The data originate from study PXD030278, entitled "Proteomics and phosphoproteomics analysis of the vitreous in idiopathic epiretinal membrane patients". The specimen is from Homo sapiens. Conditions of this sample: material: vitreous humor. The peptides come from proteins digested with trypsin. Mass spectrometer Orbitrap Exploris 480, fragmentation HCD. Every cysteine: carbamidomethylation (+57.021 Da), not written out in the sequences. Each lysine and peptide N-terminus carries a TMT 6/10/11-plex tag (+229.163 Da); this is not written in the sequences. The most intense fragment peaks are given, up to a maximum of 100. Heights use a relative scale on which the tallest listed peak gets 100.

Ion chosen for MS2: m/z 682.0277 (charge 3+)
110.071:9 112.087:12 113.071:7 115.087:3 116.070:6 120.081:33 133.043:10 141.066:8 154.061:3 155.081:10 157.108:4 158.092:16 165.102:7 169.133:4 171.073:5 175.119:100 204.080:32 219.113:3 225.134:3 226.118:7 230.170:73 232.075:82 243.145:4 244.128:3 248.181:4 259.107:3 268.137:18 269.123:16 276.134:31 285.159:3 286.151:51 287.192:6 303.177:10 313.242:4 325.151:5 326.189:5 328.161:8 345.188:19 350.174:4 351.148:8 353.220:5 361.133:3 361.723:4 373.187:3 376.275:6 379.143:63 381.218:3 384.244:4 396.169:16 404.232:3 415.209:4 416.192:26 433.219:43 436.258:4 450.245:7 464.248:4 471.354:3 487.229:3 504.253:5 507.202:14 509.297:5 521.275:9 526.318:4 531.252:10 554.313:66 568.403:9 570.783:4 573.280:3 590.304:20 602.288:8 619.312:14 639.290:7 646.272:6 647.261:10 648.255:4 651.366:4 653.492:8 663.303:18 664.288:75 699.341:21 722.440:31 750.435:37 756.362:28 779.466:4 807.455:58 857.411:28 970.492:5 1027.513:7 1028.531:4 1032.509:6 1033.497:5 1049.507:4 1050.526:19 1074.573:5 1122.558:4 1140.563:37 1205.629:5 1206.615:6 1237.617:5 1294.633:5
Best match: GPP(ox)GPVGPP(ox)GLTGPAGEP(ox)GR [70%]
Fragment ions:
immonium R-NH3	112.087
y1-H2O	157.108
y1-NH3	158.092
y1	175.119
int(GPA)	226.118
cleaved tag	230.170
b1	287.192
int(GPP(ox)G)	325.151
y3-NH3	328.161
y3	345.188
y7(2+)	350.174
b2	384.244
int(PP(ox)GPV)	464.248
int(PP(ox)GPVG)	521.275
a4	526.318
y5	531.252
b4	554.313
y12(2+)	570.783
y6	602.288
y13(2+)	619.312
b5	651.366
y7	699.341
a6	722.440
b6	750.435
y8	756.362
b7	807.455
y9	857.411
y10	970.492
y11	1027.513
b10	1074.573
y12-H2O	1122.558
y12	1140.563
y13	1237.617
y14	1294.633